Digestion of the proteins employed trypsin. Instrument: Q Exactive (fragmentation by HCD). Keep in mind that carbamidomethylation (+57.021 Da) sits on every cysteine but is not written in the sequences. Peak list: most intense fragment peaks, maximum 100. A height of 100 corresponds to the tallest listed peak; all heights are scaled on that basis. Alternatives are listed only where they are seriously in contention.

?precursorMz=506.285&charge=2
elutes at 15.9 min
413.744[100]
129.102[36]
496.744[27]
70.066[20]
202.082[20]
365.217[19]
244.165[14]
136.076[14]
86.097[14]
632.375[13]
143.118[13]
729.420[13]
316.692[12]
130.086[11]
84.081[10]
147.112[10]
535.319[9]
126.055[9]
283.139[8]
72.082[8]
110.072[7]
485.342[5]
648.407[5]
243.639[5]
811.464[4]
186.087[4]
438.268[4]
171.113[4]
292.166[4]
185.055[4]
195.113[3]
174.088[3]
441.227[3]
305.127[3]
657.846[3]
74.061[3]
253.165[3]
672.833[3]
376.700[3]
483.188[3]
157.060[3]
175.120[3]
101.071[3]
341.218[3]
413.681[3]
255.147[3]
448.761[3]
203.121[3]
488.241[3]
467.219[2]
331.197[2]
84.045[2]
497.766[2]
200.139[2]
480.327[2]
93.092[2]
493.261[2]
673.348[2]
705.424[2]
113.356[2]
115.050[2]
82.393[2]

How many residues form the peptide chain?
Number of residues: 11.

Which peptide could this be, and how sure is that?
GGAPPPPPPPK
Assignment confidence: 99%
Also possible: none close

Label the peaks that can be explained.
70.066: immonium P
84.081: immonium K-NH3
115.050: b2
129.102: y1-H2O
130.086: y1-NH3
147.112: y1
186.087: b3
195.113: int PP
244.165: y2
283.139: b4
292.166: int PPP
316.692: y6^2
341.218: y3
365.217: y7^2
413.744: y8^2
438.268: y4
497.766: p-NH3^2
535.319: y5
632.375: y6
729.420: y7

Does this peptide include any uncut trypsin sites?
None were missed.

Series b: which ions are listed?
b2, b3 and b4.